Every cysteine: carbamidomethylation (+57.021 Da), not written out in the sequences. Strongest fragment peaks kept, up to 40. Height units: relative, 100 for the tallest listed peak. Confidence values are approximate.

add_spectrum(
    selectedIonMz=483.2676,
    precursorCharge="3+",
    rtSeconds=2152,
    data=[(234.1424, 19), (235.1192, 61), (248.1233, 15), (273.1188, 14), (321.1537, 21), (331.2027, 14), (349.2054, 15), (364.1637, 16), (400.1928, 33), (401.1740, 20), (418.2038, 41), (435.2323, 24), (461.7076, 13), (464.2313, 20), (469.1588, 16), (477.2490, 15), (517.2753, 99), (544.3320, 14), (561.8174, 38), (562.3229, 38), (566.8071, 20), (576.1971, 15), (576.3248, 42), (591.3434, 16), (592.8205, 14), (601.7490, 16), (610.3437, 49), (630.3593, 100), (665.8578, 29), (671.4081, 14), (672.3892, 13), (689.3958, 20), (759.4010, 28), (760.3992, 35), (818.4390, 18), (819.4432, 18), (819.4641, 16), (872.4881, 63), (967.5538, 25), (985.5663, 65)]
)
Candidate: VEPHLIELVQDR (prob. 0.99)
Modifications: none | Molecular formula: C64H106N18O20 | Share of listed intensity explained: 72% | Cleavages seen: 8 of 11 | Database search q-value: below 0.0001 | Organism: Caulobacter vibrioides | Precursor neutral mass: 1446.781 Da
Identified fragments:
int(PH) 235.1192
y(2)-NH3 273.1188
int(EPH) 364.1637
y(3)-H2O 400.1928
y(3)-NH3 401.1740
y(3) 418.2038
int(EPHL) 477.2490
y(4) 517.2753
y(9)++ 561.8174
y(9)++ 13C 562.3229
b(5) 576.3248
y(10)++ 610.3437
y(5) 630.3593
y(11)-H2O++ 665.8578
b(6) 689.3958
y(6) 759.4010
b(7) 818.4390
b(7) 13C 819.4432
y(7) 872.4881
y(8)-H2O 967.5538
y(8) 985.5663

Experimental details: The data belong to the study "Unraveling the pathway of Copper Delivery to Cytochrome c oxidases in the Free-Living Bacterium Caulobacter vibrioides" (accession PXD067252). Material from Caulobacter vibrioides NA1000 was analysed. The sample: strain: NA1000; material: whole cells. The proteins underwent trypsin digestion. MS/MS acquired on timsTOF Pro.